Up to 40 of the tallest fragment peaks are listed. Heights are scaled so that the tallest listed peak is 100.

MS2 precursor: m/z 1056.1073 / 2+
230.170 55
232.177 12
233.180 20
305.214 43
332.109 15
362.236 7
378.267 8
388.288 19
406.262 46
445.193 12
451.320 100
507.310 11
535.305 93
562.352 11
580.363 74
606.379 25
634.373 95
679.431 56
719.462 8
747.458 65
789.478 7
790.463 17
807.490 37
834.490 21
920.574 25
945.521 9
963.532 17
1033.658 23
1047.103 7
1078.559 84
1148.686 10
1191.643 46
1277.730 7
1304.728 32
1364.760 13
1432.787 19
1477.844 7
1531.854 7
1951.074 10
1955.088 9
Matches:
* [TMTpro]-TEVLSEDLLQVEK[TMTpro]	99%
Mods: a TMTpro tag on the N-terminus and a TMTpro tag on K13
Calculated monoisotopic mass: 2110.2018 Da
Precursor error: -0.9 ppm
Bond coverage: 12 of 12
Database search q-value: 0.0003
Species: Rattus norvegicus
Neutral mass: 2110.200 Da
Peak annotations:
y1	451.320
y2	580.363
y3	679.431
y4	807.490
y5	920.574
y6	1033.658
y7	1148.686
y8	1277.730
y9	1364.760
y10	1477.844
b1	406.262
b2	535.305
b3	634.373
b4	747.458
b5	834.490
b6	963.532
b7	1078.559
b8	1191.643
b9	1304.728
b10	1432.787
b11	1531.854
y2-18	562.352
y4-18	789.478
y4-17	790.463
b6-18	945.521
a1	378.267
a2	507.310
a3	606.379
a4	719.462
p-18^2+	1047.103
internal SED	332.109
internal LSED	445.193
intact tag	305.214

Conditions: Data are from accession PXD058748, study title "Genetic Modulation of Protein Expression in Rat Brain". Sample: Rattus norvegicus. Conditions of this sample: material: whole brain. The protease here was trypsin. Instrument: Orbitrap Fusion, HCD.